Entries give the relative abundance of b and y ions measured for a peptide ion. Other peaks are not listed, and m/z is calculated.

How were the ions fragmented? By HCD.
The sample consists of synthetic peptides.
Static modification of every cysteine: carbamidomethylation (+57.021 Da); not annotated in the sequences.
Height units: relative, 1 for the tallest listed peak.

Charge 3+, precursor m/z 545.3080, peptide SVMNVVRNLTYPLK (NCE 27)
724.408 , 1.00 y12++
658.888 , 0.25 y11++
187.108 , 0.13 b2
357.250 , 0.07 y3
552.332 , 0.07 y9++
601.866 , 0.06 y10++
621.361 , 0.04 y5
147.113 , 0.02 y1
502.798 , 0.02 y8++
520.313 , 0.02 y4
773.942 , 0.02 y13++

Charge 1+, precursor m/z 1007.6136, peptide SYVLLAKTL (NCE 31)
350.171 , 1.00 b3
463.255 , 0.64 b4
251.103 , 0.35 b2
576.339 , 0.25 b5
361.245 , 0.24 y3
876.519 , 0.22 b8
432.282 , 0.15 y4
647.376 , 0.13 b6
545.366 , 0.10 y5
658.450 , 0.04 y6
233.150 , 0.03 y2
775.471 , 0.03 b7

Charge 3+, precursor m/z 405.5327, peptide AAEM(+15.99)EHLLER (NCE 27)
572.277 , 1.00 y9++
536.758 , 0.68 y8++
472.237 , 0.49 y7++
530.330 , 0.40 y4
143.081 , 0.36 b2
175.119 , 0.27 y1
667.389 , 0.26 y5
796.431 , 0.21 y6
334.198 , 0.19 y5++
304.162 , 0.13 y2
398.719 , 0.10 y6++
943.467 , 0.05 y7
209.126 , 0.02 y3++

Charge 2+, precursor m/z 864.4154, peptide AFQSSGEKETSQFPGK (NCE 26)
301.187 , 1.00 y3
1427.644 , 0.28 b13
448.255 , 0.22 y4
755.363 , 0.20 y14++
1381.659 , 0.13 y13
1021.531 , 0.11 y9
691.333 , 0.10 y13++
1207.595 , 0.10 y11
893.436 , 0.09 y8
347.171 , 0.08 b3
764.394 , 0.08 y7
828.897 , 0.08 y15++
964.437 , 0.08 b9
1280.575 , 0.08 b12
1294.627 , 0.08 y12
707.299 , 0.06 b7
219.113 , 0.05 b2
663.346 , 0.05 y6
147.113 , 0.02 y1
204.134 , 0.02 y2
434.203 , 0.02 b4
576.314 , 0.02 y5
647.817 , 0.02 y12++
714.326 , 0.02 b13++
1065.485 , 0.02 b10
1150.574 , 0.02 y10
521.235 , 0.01 b5
576.762 , 0.01 b11++
640.791 , 0.01 b12++

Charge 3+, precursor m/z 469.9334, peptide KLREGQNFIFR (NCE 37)
322.187 , 1.00 y2
435.271 , 0.95 y3
640.349 , 0.79 y10++
175.119 , 0.76 y1
582.340 , 0.59 y4
696.383 , 0.32 y5
583.807 , 0.20 y9++
712.410 , 0.17 b6
826.453 , 0.15 b7
292.679 , 0.14 b5++
1010.505 , 0.08 y8
356.709 , 0.06 b6++
413.730 , 0.06 b7++
881.463 , 0.06 y7
348.695 , 0.05 y5++
398.287 , 0.04 b3
218.139 , 0.02 y3++
487.264 , 0.02 b8++
527.330 , 0.02 b4
824.441 , 0.02 y6
291.674 , 0.01 y4++
973.521 , 0.01 b8

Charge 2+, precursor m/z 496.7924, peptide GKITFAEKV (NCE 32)
186.124 , 1.00 b2
694.377 , 0.66 y6
807.461 , 0.57 y7
246.181 , 0.49 y2
299.208 , 0.36 b3
375.224 , 0.24 y3
446.261 , 0.24 y4
593.329 , 0.19 y5
118.086 , 0.13 y1
747.404 , 0.13 b7
618.361 , 0.11 b6
547.324 , 0.08 b5

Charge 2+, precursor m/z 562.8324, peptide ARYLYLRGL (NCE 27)
897.519 , 1.00 y7
468.774 , 0.85 b7++
621.372 , 0.44 y5
734.456 , 0.38 y6
780.440 , 0.33 b6
228.146 , 0.31 b2
667.356 , 0.31 b5
189.123 , 0.21 y2
458.309 , 0.18 y4
504.293 , 0.15 b4
497.285 , 0.10 b8++
132.102 , 0.05 y1
391.209 , 0.05 b3

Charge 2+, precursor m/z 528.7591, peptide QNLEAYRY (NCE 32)
572.283 , 1.00 y4
701.325 , 0.85 y5
814.409 , 0.54 y6
501.246 , 0.32 y3
182.081 , 0.28 y1
438.222 , 0.28 b7++
338.182 , 0.24 y2
928.452 , 0.17 y7
243.109 , 0.16 b2
356.193 , 0.04 b3
875.437 , 0.03 b7

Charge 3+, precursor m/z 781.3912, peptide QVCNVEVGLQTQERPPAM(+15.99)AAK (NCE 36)
147.113 , 1.00 y1
701.365 , 0.84 y7
228.134 , 0.79 b2
757.393 , 0.76 y14++
218.150 , 0.74 y2
1215.615 , 0.55 y11
289.187 , 0.53 y3
871.449 , 0.42 y16++
986.509 , 0.37 y9
388.165 , 0.34 b3
806.927 , 0.32 y15++
1343.674 , 0.32 y12
1513.779 , 0.29 y14
857.466 , 0.26 y8
672.340 , 0.24 y12++
1114.567 , 0.24 y10
436.222 , 0.16 y4
502.208 , 0.16 b4
728.882 , 0.16 y13++
604.312 , 0.13 y6
1058.020 , 0.13 y19++
608.311 , 0.11 y11++
920.983 , 0.11 y17++
1098.530 , 0.11 b20++
601.276 , 0.08 b5
1612.848 , 0.08 y15
1741.890 , 0.08 y16
999.493 , 0.05 b9
1027.493 , 0.05 b18++

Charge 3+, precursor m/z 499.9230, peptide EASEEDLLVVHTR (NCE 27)
541.304 , 1.00 y9++
512.294 , 0.68 y4
476.782 , 0.55 y8++
611.362 , 0.55 y5
649.341 , 0.48 y11++
413.226 , 0.43 y3
605.825 , 0.29 y10++
419.269 , 0.28 y7++
362.727 , 0.27 y6++
306.185 , 0.25 y5++
724.446 , 0.23 y6
201.087 , 0.14 b2
276.167 , 0.13 y2
256.651 , 0.12 y4++
207.116 , 0.06 y3++
684.859 , 0.05 y12++
837.531 , 0.05 y7
175.119 , 0.04 y1
952.557 , 0.04 y8
1081.600 , 0.03 y9
288.119 , 0.02 b3
661.231 , 0.02 b6
774.315 , 0.02 b7